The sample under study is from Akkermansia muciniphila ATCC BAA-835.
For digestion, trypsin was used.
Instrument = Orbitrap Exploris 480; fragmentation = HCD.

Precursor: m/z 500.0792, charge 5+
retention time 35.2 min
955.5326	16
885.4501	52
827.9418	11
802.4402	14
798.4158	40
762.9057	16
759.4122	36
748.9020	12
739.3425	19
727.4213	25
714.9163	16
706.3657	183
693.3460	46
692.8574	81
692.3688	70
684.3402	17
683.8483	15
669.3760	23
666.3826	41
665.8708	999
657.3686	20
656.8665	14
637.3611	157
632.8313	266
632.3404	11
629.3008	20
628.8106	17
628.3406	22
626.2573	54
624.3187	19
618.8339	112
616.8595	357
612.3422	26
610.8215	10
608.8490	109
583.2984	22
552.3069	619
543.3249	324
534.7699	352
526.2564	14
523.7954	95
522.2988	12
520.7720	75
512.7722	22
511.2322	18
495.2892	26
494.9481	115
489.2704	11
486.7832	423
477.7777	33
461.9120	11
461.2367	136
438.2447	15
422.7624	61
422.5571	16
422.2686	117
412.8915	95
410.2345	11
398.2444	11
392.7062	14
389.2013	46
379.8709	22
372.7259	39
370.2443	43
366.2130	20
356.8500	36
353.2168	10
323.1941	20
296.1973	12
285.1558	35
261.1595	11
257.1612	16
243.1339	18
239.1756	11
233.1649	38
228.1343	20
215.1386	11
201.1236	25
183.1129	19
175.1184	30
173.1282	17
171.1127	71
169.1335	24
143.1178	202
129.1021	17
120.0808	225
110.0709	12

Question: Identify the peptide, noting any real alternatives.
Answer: NREIDRHFPVFIEVVNRLSR
Estimated probability: 0.99

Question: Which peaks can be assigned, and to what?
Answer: 175.12 is y1, 323.19 is y5++, 372.73 is y6++, 486.78 is y8++, 543.32 is y9++, 616.86 is y10++, 714.92 is y12++, 392.71 is b6++, 461.24 is b7++, 534.77 is b8++, 356.85 is b8+++, 583.30 is b9++, 389.20 is b9+++, 632.83 is b10++, 706.37 is b11++, 762.91 is b12++, 727.42 is y6-NH3, 955.53 is y8-NH3, 477.78 is y8-H2O++, 526.26 is b8-NH3++, 624.32 is b10-NH3++, 173.13 is internal LS-CO, 183.11 is internal LS-H2O, 201.12 is internal LS, 215.14 is internal EI-CO, 233.16 is internal FI-CO, 243.13 is internal EI, 261.16 is internal FI, 489.27 is internal VFIE, 110.07 is imm H, 120.08 is imm F

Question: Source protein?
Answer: Lipid-A-disaccharide synthase (Amuc_2052, B2UP91), residues 194 to 213.

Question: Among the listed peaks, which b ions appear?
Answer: b6, b7, b8, b9, b10, b11 and b12.

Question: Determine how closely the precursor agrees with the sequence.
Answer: Calculated m/z: 500.0775; error: +3.5 ppm.

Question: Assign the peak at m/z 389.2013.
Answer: m/z: 389.2013 | Ion: b9+++ | Description: the first 9 residues (NREIDRHFP), charge 3+